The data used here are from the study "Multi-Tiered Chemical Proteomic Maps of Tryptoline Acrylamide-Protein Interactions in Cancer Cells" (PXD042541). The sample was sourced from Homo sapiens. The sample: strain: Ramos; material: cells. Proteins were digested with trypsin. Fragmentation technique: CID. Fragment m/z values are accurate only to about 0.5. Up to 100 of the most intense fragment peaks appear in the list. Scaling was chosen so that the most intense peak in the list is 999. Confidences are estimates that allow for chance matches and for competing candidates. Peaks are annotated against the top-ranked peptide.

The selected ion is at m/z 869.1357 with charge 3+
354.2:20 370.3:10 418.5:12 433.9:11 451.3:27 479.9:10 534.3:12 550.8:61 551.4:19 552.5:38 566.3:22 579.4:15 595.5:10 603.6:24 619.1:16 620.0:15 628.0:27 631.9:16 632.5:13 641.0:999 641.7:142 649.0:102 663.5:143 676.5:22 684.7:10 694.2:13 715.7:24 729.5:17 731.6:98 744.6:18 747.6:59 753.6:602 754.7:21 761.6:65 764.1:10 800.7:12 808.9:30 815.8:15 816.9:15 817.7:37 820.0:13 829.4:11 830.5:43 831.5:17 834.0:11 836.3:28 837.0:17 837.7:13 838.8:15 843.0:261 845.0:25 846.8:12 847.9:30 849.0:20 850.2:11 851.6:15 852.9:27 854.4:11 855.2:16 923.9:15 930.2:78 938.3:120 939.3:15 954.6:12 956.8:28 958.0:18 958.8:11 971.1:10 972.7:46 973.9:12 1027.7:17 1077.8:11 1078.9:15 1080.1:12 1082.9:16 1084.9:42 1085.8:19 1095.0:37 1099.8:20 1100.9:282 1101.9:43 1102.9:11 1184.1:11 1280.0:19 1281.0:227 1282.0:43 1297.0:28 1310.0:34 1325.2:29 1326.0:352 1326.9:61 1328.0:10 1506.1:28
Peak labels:
451.3 y(1)
552.5 y(2)
715.7 y(3)
830.5 y(4)
1281.0 y(8)
641.0 y(8)++
676.5 y(9)++
1506.1 y(11)
753.6 y(11)++
817.7 y(12)++
938.3 y(14)++
1095.0 y(17)++
603.6 b(3)
731.6 b(4)
972.7 b(6)
1100.9 b(7)
628.0 b(9)++
1326.0 b(10)
663.5 b(10)++
831.5 y(4) 13C
973.9 b(6) 13C
1101.9 b(7) 13C
1282.0 y(8) 13C
1326.9 b(10) 13C
Putative peptide: (tmtpro)-IGQQP(ox)QQPGAPPQQDYTK(tmtpro) (prob. 60%)